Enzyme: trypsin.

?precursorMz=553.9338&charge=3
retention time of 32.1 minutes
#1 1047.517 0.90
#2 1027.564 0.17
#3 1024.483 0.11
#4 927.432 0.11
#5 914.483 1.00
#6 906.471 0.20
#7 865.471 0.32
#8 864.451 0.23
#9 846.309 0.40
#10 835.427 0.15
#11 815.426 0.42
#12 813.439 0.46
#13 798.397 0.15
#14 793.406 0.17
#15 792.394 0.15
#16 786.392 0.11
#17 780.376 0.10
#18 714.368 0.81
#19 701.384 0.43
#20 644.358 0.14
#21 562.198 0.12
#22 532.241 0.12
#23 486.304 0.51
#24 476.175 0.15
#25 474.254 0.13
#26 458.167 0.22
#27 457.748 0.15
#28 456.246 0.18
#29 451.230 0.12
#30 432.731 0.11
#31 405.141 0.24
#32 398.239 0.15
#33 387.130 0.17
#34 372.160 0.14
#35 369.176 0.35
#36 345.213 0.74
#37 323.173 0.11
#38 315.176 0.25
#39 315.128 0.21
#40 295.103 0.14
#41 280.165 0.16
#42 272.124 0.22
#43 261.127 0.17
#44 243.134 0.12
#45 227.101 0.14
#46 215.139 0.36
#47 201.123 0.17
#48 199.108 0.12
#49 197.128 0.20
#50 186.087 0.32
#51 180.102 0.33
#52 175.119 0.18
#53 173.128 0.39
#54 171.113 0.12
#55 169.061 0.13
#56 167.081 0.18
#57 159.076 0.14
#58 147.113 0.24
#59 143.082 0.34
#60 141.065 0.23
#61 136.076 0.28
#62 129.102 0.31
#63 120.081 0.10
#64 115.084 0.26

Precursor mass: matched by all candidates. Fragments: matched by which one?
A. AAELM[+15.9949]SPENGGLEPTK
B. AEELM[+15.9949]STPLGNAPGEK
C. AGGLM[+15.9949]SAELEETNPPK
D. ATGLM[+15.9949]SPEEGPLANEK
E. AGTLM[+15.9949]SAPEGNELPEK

Candidate A. Matched b and y ions by option: 9 for A, 1 for B, 3 for C, 1 for D and 2 for E.

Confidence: 99%
Peak annotations:
345.213: y3
701.384: y7
815.426: y8
143.082: b2
129.102: y1-H2O
147.113: y1
272.124: b3
456.246: y4-H2O
798.397: y8-NH3
644.358: y6
474.254: y4
532.241: b5
1024.483: y10-NH3
927.432: y9-NH3